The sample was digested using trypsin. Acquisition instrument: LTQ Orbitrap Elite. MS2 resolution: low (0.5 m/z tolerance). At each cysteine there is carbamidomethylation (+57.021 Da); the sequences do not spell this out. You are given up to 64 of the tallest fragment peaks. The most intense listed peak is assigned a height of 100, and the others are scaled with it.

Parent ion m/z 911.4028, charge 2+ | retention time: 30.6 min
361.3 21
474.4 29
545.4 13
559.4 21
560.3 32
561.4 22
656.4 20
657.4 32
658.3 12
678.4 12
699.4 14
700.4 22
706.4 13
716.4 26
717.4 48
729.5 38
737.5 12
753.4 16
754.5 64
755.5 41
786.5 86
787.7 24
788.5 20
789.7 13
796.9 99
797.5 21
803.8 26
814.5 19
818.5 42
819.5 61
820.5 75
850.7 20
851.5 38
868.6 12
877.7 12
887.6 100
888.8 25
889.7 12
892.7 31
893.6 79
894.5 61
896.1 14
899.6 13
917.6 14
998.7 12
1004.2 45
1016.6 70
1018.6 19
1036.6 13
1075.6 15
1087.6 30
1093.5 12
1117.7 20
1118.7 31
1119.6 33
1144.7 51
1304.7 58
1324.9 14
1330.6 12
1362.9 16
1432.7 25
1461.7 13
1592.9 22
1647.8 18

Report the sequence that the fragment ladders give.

Precursor: m/z 911.4028; charge: 2+; neutral mass: 1820.791 Da.

y ladder, read from the C-terminal end, beginning with water plus a proton (19.018):
y2 361.3: +342.3 = a gap that may be R + W (this step gives no order)
y3 474.4: +113.1 = L/I
y4 545.4: +71.0 = A
y6 729.5: +184.1 = a gap that may be A + L/I, or P + S (this step gives no order)
y7 786.5: +57.0 = G
y8 887.6: +101.1 = T
y9 1016.6: +129.0 = E
y10 1087.6: +71.0 = A
y11 1144.7: +57.1 = G
y12 1304.7: +160.0 = C(+57.02)
y? 1432.7: +128.0 = a gap that may be K/Q, or A + G (this step gives no order)
y? 1592.9: +160.2 = C(+57.02)
Step from the last y ion to MH+: 228.9 = a gap that may be D + N, or K/Q + T (this step gives no order)

In the b series, reading runs from the N-terminus and begins at a proton (1.007):
b? 678.4: +677.4 = residues not identified by this step
b? 1036.6: +358.2 = residues not identified by this step
b? 1093.5: +56.9 = G
b? 1461.7: +368.2 = residues not identified by this step
b? 1647.8: +186.1 = W
Going from the last b ion to the whole peptide (MH+ minus water): 156.0 = R

That gives <228.9>C<128.0>CGAETG<184.1>ALWR; these steps do not settle the rest. I and L are not distinguished.

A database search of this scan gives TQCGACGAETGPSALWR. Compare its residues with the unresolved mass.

228.9 = TQ (calculated 229.106)
128.0 = GA (calculated 128.059)
184.1 = PS (calculated 184.085)
Peptide mass: 1820.793 Da (calculated).

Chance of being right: 0.99
Peaks accounted for:
y8: 887.6
y15(2+): 796.9
y7: 786.5
y9: 1016.6
y12: 1304.7
y11: 1144.7
y6: 729.5
y10: 1087.6
y3: 474.4
y14: 1432.7
y15: 1592.9
y2: 361.3
b16: 1647.8
y4: 545.4
b10: 1036.6
b15: 1461.7
b6: 678.4
b11: 1093.5
b14-H2O: 1330.6